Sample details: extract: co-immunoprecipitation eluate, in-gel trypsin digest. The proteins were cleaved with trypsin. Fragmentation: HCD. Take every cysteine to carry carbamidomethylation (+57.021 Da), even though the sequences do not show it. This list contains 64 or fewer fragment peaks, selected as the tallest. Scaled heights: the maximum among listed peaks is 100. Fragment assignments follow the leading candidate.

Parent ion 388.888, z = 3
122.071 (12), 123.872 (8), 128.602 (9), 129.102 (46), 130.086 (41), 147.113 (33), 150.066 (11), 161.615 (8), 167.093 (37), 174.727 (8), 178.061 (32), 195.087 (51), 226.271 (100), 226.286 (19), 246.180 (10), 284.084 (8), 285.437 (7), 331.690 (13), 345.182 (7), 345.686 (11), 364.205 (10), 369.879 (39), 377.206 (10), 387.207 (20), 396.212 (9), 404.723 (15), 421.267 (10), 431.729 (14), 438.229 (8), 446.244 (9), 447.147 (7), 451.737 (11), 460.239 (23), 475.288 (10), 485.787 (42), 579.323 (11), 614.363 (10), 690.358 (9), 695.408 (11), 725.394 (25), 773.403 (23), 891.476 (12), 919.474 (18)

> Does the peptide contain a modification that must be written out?
No, none to report.

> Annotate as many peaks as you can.
147.113 (y1), 246.180 (y2), 475.288 (y4), 421.267 (y7++), 485.787 (y8++), 369.879 (y9+++), 195.087 (b2), 345.686 (b6++), 396.212 (b7++), 919.474 (b8), 460.239 (b8++), 129.102 (y1-H2O), 130.086 (y1-NH3), 773.403 (b7-H2O), 387.207 (b7-H2O++), 167.093 (a2), 891.476 (a8)

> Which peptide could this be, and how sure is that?
GHERPLTQVK (firm)